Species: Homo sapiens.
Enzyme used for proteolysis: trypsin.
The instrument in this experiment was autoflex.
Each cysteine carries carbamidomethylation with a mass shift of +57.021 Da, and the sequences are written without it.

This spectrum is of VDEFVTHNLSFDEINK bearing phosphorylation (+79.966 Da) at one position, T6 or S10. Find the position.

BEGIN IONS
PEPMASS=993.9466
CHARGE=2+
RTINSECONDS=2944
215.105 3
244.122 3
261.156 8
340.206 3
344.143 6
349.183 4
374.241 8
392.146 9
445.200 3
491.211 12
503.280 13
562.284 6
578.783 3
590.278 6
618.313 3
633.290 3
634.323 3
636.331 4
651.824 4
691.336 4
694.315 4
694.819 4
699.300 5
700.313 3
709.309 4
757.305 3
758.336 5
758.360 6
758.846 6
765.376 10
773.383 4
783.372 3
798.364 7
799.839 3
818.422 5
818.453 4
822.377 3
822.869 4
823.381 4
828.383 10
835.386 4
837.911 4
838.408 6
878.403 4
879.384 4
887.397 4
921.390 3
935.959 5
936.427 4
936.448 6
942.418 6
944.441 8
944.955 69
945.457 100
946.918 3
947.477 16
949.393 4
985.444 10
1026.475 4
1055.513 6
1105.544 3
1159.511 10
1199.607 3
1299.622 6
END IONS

The modification is placed on S10, which gives VDEFVTHNLS(ph)FDEINK. Fits S10, not T6: b7 at 828.383, b9 at 1055.513 and y9 at 1159.511.

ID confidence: 99%
Peak annotations: 945.457 -> precursor-H3PO4++ 13C; 944.955 -> precursor-H3PO4++; 947.477 -> y8-H3PO4; 503.280 -> y4; 491.211 -> b4; 765.376 -> y6; 985.444 -> precursor-NH3++; 1159.511 -> y9; 828.383 -> b7; 392.146 -> int DEF; 374.241 -> y3; 261.156 -> y2; 344.143 -> b3; 590.278 -> b5; 1055.513 -> b9; 838.408 -> y14-H3PO4++ 13C; 562.284 -> a5; 942.418 -> b8; 1299.622 -> y11-H3PO4; 758.336 -> b13-H3PO4++; 699.300 -> y11++; 837.911 -> y14-H3PO4++; 773.383 -> y13-H3PO4++; 691.336 -> b6; 822.377 -> y13++; 215.105 -> b2; 618.313 -> y5